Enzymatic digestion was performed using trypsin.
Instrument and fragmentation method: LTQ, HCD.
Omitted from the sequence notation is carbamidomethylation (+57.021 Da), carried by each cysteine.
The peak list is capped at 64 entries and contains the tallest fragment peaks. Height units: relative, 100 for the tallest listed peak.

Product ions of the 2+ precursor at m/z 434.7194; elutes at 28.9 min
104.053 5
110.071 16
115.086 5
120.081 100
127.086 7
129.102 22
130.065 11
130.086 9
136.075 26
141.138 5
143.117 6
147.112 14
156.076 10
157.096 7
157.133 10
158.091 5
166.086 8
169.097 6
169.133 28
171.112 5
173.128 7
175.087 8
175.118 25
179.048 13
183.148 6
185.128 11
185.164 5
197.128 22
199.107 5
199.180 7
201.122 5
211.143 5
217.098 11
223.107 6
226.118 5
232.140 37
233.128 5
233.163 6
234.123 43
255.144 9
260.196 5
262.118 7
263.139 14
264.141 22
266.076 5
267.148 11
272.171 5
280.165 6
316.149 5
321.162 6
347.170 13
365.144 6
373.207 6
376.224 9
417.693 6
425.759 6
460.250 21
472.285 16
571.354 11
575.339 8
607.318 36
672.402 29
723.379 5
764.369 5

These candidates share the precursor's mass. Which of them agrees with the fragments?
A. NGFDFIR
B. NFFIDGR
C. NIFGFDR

Answer B: NFFIDGR. Matches among the b and y ions: 1 for A, 6 for B and 1 for C.

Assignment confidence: firm
Fragment assignments:
- imm(F), 120.081
- y1-NH3, 158.091
- y1, 175.118
- y2, 232.140
- a2, 234.123
- b2, 262.118
- y3, 347.170
- y4, 460.250
- y5, 607.318